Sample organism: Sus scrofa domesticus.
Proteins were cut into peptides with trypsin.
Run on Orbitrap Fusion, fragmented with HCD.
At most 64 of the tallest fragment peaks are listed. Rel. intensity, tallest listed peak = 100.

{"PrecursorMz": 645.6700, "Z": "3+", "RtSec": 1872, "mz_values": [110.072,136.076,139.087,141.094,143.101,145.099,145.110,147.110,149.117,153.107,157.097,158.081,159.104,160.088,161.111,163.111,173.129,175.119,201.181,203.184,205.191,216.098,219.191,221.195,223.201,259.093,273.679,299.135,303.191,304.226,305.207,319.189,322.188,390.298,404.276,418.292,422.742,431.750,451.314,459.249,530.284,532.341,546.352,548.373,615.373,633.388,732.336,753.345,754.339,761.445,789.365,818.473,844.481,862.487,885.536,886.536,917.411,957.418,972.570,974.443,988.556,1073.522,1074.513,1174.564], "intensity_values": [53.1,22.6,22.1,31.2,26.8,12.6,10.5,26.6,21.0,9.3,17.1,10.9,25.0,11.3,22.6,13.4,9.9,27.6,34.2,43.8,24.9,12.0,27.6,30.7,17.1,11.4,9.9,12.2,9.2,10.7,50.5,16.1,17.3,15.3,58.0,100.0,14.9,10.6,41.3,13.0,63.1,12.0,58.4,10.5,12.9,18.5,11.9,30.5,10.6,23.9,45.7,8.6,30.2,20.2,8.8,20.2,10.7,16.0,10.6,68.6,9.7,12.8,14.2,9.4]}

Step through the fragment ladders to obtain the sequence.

The precursor appears at m/z 645.6700 with charge 3+; its neutral mass is 1933.988 Da.

We read the y series from the C-terminus, starting from water plus a proton (19.018):
y1 175.119: +156.101 = R
y2 322.188: +147.069 = F
y3 459.249: +137.061 = H
y4 530.284: +71.035 = A
y6 732.336: +202.052 = a gap that fits D + S (order open)
y7 789.365: +57.029 = G
y8 917.411: +128.046 = Q
y9 974.443: +57.032 = G
y10 1073.522: +99.079 = V
y11 1174.564: +101.042 = T
Subtract the last y ion from the whole peptide (MH+): 760.43 = a gap (residues unknown)

b ions, from the N-terminus, starting at a proton (1.007):
b1 418.292: +417.285 = L/I with the terminal +304.21
b2 546.352: +128.060 = Q
b3 633.388: +87.036 = S
b4 761.445: +128.057 = Q
b5 862.487: +101.042 = T

Partial sequence: [iTRAQ8plex]-LQSQTVGQG{202.052}AHFR. L is written for L/I.

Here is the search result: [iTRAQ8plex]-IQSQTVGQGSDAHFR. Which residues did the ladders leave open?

Gap 202.052 -> SD (202.059)
Peptide mass: 1933.991 Da (calculated).

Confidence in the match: very strong
Annotation: [(175.119, "y1 +R"), (322.188, "y2 +F"), (459.249, "y3 +H"), (530.284, "y4 +A"), (732.336, "y6 +SD"), (789.365, "y7 +G"), (917.411, "y8 +Q"), (974.443, "y9 +G"), (1073.522, "y10 +V"), (1174.564, "y11 +T"), (418.292, "b1 +[iTRAQ8plex]-I"), (546.352, "b2 +Q"), (633.388, "b3 +S"), (761.445, "b4 +Q"), (862.487, "b5 +T"), (957.418, "y9-NH3"), (615.373, "b3-H2O"), (844.481, "b5-H2O"), (390.298, "a1"), (157.097, "internal-VG"), (216.098, "internal-QS"), (110.072, "Imm-H")]